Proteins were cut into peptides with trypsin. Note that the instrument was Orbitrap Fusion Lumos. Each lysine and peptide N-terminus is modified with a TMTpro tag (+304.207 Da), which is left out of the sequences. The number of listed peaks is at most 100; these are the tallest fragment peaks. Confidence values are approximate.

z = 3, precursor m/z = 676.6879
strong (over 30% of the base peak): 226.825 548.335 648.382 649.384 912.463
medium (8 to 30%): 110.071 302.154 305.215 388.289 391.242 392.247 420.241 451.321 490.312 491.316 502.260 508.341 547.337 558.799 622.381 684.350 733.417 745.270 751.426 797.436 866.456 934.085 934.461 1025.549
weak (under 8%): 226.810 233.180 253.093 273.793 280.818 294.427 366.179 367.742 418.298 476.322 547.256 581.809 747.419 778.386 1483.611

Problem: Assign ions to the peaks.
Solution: H immonium (110.071), internal-HD (253.093), tag ion (305.215), internal-DIH (366.179), a1 (392.247), b1 (420.241), y1 (451.321), y2-17 (491.316), y6^2 (502.260), y2 (508.341), y7^2 (558.799), b7^2 (581.809), y3 (622.381), b3 (684.350), y4-18 (733.417), y4 (751.426), b4 (797.436), y5 (866.456), b5 (912.463), b6 (1025.549)

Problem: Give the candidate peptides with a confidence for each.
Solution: DYTLDIHDENGK (prob. 99%)

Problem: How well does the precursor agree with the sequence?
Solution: Error -1.9 ppm vs. calculated m/z 676.6892.